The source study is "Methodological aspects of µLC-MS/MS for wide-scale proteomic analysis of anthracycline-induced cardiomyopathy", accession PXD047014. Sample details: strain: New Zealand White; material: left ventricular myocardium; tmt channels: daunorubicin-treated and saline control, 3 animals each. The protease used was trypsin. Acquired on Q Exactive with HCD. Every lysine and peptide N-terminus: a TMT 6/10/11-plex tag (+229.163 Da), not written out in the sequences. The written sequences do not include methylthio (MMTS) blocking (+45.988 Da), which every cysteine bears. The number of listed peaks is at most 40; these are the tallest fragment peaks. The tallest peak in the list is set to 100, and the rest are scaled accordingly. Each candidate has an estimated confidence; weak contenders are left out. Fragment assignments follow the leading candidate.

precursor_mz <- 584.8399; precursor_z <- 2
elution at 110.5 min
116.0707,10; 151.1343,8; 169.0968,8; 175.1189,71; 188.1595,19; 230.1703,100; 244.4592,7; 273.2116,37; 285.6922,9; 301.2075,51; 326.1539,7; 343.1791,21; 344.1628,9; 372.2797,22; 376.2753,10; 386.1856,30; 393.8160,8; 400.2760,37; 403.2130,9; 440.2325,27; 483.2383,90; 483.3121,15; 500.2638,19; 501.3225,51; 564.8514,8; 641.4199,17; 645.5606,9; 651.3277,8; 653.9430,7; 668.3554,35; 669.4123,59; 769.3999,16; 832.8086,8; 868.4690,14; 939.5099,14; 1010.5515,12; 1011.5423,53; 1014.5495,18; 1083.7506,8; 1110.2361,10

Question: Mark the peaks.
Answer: 175.12: y1 | 403.21: y3 | 500.26: y4 | 668.36: y6 | 769.40: y7 | 868.47: y8 | 301.21: b1 | 400.28: b2 | 501.32: b3 | 669.41: b5 | 386.19: y3-NH3 | 483.24: y4-NH3 | 651.33: y6-NH3 | 483.31: b3-H2O | 273.21: a1 | 372.28: a2 | 641.42: a5 | 169.10: internal-PA | 326.15: internal-PPM | 230.17: intact tag

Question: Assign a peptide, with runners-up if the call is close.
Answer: AVTPAPPMR (high)

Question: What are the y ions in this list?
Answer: y1, y3, y4, y6, y7 and y8.